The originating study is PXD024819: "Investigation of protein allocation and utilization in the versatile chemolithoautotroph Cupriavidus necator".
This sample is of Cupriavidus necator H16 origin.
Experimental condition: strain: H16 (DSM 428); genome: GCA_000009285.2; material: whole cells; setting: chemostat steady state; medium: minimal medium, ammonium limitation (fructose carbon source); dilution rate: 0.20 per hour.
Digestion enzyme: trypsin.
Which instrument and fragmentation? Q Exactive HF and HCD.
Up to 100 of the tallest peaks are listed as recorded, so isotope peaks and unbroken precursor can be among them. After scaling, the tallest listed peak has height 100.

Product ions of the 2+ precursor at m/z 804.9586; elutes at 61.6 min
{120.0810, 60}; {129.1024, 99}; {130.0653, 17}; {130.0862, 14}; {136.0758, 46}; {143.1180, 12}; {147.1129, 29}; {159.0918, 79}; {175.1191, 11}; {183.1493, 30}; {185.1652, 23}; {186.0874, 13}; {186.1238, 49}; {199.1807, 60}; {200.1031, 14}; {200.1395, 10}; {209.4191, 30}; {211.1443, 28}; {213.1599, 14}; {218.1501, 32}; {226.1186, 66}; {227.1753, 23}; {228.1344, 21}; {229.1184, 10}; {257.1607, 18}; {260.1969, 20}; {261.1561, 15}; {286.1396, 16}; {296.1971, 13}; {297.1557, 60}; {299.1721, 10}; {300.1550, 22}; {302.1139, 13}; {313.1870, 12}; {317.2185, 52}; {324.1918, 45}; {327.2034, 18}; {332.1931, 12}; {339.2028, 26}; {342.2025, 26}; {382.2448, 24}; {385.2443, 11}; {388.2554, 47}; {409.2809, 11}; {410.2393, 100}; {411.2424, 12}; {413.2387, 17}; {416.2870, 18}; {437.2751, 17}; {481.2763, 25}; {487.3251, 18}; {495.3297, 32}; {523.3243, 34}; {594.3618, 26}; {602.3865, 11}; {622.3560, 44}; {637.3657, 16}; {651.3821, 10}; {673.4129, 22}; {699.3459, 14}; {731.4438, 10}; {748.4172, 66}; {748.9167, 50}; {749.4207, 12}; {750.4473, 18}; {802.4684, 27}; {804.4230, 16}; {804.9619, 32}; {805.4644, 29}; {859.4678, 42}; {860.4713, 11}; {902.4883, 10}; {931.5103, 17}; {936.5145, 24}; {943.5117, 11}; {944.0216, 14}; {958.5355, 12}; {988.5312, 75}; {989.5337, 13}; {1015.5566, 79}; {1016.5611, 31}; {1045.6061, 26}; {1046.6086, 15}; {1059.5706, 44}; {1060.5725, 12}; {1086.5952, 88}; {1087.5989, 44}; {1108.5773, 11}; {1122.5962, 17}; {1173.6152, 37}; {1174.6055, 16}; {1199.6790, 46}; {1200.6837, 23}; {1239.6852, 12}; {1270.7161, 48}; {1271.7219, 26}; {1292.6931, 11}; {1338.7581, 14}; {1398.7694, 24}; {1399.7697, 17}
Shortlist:
1. LPQALAGVGEWVAGKI (prob. 0.99)
Elemental formula: C75H121N19O20
Share of listed intensity explained: 51%
Backbone bonds with an ion: 13 of 15
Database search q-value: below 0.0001
Protein: Alanine--tRNA ligase (alaS, Q0K823)
Taxon: Cupriavidus necator
Residues the ladder does not order: G9-E10, K15-I16
Labelled peaks:
159.0918 → imm. W
183.1493 → a2+
211.1443 → b2+
228.1344 → AGV internal
257.1607 → AGK internal
260.1969 → y2+
286.1396 → VGE internal
297.1557 → PQA internal
313.1870 → QAL internal
317.2185 → y3+
339.2028 → b3+
382.2448 → a4+
388.2554 → y4+
410.2393 → b4+
411.2424 → b4+ iso1
481.2763 → PQALA internal
487.3251 → y5+
495.3297 → a5+
523.3243 → b5+
594.3618 → b6+
651.3821 → b7+
748.4172 → y15++
748.9167 → y15++ iso1
749.4207 → y15++ iso2
750.4473 → b8+
804.9619 → p++
805.4644 → p++ iso1
859.4678 → y8+
860.4713 → y8+ iso1
936.5145 → b10+
958.5355 → y9+
1015.5566 → y10+
1016.5611 → y10+ iso1
1086.5952 → y11+
1087.5989 → y11+ iso1
1122.5962 → b11+
1199.6790 → y12+
1200.6837 → y12+ iso1
1270.7161 → y13+
1271.7219 → y13+ iso1
1292.6931 → b13+
1398.7694 → y14+
1399.7697 → y14+ iso1
Likely co-fragmented peptide: ILDAIGDLYVVGHPLIGAYVANK, 3+, precursor 804.45. Ions: y1+ 147.1129, b2+ 227.1753, y2+ 261.1561, y3+ 332.1931, b3+ 342.2025, b4+ 413.2387, y10+ 1045.6061, y12+ 1239.6852, y13+ 1338.7581